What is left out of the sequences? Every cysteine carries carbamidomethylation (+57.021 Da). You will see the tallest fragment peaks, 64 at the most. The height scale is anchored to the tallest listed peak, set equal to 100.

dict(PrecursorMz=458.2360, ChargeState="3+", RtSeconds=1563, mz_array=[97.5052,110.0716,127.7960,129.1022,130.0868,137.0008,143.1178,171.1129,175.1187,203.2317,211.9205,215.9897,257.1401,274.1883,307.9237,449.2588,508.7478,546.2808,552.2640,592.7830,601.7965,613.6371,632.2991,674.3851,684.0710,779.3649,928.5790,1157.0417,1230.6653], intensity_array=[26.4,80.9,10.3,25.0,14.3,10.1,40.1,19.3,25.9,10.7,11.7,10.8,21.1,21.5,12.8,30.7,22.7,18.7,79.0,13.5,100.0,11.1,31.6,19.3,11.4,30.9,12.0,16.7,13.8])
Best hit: AVVSNNAAERGER (90%)
Modifications: none; Molecular formula: C54H93N21O21; Monoisotopic mass: 1371.6855 Da; Error: +0.5 ppm; Source protein: Uncharacterized protein (C3747_40g242, A0A2V2WZ39); Residues: 316-328; Residues the ladder does not order: A1-V2, N5-E12
Labelled peaks: {"143.1178": "a2", "171.1129": "b2", "175.1187": "y1", "508.7478": "y9++", "552.2640": "y10++", "601.7965": "y11++"}

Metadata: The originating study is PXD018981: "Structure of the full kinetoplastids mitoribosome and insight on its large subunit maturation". The study's record names Leishmania tarentolae and Trypanosoma cruzi cruzi. Digestion of the proteins employed trypsin. Spectra were acquired on Q Exactive.